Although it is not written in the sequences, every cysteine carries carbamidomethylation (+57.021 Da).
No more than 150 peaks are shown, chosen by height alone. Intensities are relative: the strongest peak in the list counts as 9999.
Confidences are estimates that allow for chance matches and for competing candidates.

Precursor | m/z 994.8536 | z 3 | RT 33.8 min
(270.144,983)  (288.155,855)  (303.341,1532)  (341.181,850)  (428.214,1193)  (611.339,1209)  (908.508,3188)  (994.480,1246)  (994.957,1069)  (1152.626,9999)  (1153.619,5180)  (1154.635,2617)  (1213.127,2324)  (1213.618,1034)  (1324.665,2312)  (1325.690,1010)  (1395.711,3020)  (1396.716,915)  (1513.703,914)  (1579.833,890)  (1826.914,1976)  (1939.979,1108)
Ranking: {"SVTASLGQSVLISCAIAGDPFPTVHWLR": "90%"}
Modifications: only the fixed ones
Chemical formula: C134H212N36O39S
Bonds covered: 8 of 27
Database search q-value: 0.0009
Organism: Homo sapiens
Neutral mass: 2981.539 Da
Residues the ladder does not order: S1-T3, A4-L11, I12-C14, A15-I16, G18-D19, P20-F21, P22-V24, H25-R28
Annotation: 270.144 is b(3)-H2O; 288.155 is b(3); 341.181 is b(4)-H2O; 428.214 is b(5)-H2O; 611.339 is y(4); 908.508 is y(7); 1152.626 is y(9); 1324.665 is y(11); 1395.711 is y(12); 1396.716 is y(12) M+1; 1579.833 is y(14); 1939.979 is y(17)

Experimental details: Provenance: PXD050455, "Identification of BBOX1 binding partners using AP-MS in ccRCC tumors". The sample is from Homo sapiens. Tumor lysates were ultracentrifuged and about 60 mg protein was immunoprecipitated with HA-agarose. Eluates in 8M urea were TCA-precipitated, reduced, alkylated, trypsin-digested and C18-desalted. Technical duplicates were run on Easy nLC 1200 with Q Exactive HF. Sample details: material: cell-derived xenograft tumor; extract: HA-agarose immunoprecipitate, tryptic digest. Proteolysis was carried out with trypsin. MS instrument: Q Exactive HF | fragmentation: HCD.